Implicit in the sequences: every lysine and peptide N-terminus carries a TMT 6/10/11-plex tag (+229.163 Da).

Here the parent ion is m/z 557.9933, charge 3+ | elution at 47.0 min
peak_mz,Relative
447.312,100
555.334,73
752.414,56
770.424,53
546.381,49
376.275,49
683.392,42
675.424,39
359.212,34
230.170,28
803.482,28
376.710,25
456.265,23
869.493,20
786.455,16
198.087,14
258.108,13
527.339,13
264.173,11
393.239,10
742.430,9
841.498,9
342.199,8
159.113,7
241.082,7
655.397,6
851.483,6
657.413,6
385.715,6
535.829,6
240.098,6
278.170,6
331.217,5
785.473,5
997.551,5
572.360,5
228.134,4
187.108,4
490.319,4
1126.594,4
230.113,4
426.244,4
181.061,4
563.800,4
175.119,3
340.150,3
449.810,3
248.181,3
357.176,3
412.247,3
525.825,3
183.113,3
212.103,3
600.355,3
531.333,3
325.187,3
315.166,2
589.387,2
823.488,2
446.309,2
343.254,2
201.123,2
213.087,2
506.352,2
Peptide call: EPVQSVQEVAK
Certainty: 99%
Modified residues: only the fixed ones
Elemental formula: C68[13C]8H128N16[15N]2O23
Theoretical neutral mass: 1670.9609 Da
Precursor error: -1.7 ppm
Backbone bonds with an ion: 10 of 10
From protein: GH04232p (CT16527, Q9VPZ5)
Residues: 273-283
Taxon: Drosophila melanogaster
Precursor neutral mass: 1670.958 Da
Order not fixed by the main ion series: none
Interpreted peaks: internal-SV-CO at 159.113 | internal-SV at 187.108 | internal-VQ at 228.134 | internal-QE-CO at 230.113 | tag ion at 230.170 | internal-QE-H2O at 240.098 | internal-QE at 258.108 | internal-VQS at 315.166 | internal-PVQ at 325.187 | a1 at 331.217 | internal-VQE at 357.176 | b1 at 359.212 | y1 at 376.275 | y5-H2O(2+) at 393.239 | y2 at 447.312 | b2 at 456.265 | a3 at 527.339 | y3 at 546.381 | b3 at 555.334 | a4 at 655.397 | y4-H2O at 657.413 | y4 at 675.424 | b4 at 683.392 | a5 at 742.430 | b5-H2O at 752.414 | b5 at 770.424 | y5-H2O at 785.473 | y5-NH3 at 786.455 | y5 at 803.482 | a6 at 841.498 | b6-H2O at 851.483 | b6 at 869.493 | b7 at 997.551 | b8 at 1126.594

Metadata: The sample derives from Drosophila melanogaster. The sample: run type: fraction series; strain: w1118; material: thorax (skeletal muscle), male; mixed conditions: age 1 week and 8 weeks; fraction: 6. Proteolysis: trypsin. Acquisition details: instrument Orbitrap Fusion, fragmentation HCD.